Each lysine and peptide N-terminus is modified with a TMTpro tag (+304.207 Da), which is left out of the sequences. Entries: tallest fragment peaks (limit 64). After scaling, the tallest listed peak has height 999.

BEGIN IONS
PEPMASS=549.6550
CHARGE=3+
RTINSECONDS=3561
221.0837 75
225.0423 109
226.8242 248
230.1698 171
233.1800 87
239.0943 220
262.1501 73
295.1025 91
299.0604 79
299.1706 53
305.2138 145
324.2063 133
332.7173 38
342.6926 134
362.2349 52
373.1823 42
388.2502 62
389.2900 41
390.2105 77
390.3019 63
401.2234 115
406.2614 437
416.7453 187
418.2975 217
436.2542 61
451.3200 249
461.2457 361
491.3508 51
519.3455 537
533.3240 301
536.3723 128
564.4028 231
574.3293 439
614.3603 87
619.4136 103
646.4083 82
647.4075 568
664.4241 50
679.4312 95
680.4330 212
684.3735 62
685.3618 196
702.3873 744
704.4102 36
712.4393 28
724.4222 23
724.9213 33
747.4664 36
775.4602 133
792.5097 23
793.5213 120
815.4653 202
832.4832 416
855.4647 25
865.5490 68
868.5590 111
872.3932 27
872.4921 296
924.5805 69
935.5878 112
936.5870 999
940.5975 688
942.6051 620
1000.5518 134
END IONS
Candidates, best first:
#1 TLQQGIQLAQSR, 0.99
Modifications: only the fixed ones
Formula: C64[13C]7H124N20[15N]2O22
Calculated monoisotopic mass: 1645.9436 Da
Precursor mass error: -0.3 ppm
Bond coverage: 10 of 11
Observed mass: 1645.943 Da
Stretches of unproven order: S11-R12
Assignments:
| m/z | ion |
|---|---|
| 702.39 | y6 |
| 647.41 | b3 |
| 519.35 | b2 |
| 574.33 | y5 |
| 406.26 | b1 |
| 832.48 | b5 |
| 461.25 | y4 |
| 872.49 | y8 |
| 815.47 | y7 |
| 685.36 | y6-NH3 |
| 305.21 | intact tag |
| 342.69 | y6-H2O++ |
| 1000.55 | y9 |
| 775.46 | b4 |
| 619.41 | a3 |
| 390.21 | y3 |
| 262.15 | y2 |
| 684.37 | y6-H2O |
| 299.17 | internal-QGI |
| 491.35 | a2 |
| 373.18 | y3-NH3 |
| 747.47 | a4 |
| 855.46 | y8-NH3 |

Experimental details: Enzymatic digestion was performed using trypsin. Data acquired on Orbitrap Fusion Lumos.